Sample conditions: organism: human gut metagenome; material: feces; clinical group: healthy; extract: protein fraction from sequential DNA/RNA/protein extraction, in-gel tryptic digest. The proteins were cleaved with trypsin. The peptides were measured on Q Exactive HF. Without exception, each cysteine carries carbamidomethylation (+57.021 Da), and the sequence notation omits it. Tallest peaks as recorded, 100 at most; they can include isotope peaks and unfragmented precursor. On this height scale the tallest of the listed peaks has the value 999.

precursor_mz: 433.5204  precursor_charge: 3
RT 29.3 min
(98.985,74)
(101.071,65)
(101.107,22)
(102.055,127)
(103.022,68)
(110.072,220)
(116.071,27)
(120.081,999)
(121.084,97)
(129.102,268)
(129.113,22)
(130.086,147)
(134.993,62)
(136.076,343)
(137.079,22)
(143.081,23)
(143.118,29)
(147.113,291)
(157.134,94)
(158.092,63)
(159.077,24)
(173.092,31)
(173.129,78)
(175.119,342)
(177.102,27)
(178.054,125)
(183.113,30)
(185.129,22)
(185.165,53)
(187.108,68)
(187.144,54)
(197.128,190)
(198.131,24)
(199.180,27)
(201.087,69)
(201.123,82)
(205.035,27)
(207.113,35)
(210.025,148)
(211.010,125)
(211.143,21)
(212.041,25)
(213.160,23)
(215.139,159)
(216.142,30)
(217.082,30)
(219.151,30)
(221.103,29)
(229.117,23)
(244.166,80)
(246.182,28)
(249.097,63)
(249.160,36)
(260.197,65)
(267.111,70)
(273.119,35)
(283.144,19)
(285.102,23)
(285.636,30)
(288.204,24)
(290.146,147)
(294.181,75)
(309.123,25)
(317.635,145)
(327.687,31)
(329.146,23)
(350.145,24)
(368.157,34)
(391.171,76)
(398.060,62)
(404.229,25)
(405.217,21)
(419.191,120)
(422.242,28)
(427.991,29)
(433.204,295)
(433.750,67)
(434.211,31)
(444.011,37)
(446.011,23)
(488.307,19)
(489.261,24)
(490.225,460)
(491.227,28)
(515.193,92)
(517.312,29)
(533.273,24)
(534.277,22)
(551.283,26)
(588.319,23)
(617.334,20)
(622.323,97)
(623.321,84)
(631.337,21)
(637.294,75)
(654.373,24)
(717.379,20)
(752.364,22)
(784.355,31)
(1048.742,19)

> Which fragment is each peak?
y1 +R (175.12), y2 +D (290.15), y3 +E (419.19), y4 +A (490.23), y5 +F (637.29), y6 +F (784.36), b3 +TEH (368.16), b4 +M[+15.9949] (515.19), y1-17 (158.09), y2-17 (273.12), b3-18 (350.15), b4-18^2 (249.10), imm E (102.06), imm H (110.07), imm F (120.08), imm R (129.11), imm F 13C (121.08), y4 13C (491.23)

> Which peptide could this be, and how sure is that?
1. TEHM[+15.9949]FFAEDR (confidence 0.99)

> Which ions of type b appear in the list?
b3 and b4.

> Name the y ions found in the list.
y1, y2, y3, y4, y5 and y6.

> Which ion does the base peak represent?
Peak at m/z 120.081, assigned imm F: the immonium ion of phenylalanine.

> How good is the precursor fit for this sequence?
The calculated m/z comes out at 433.5205, for an error of -0.3 ppm.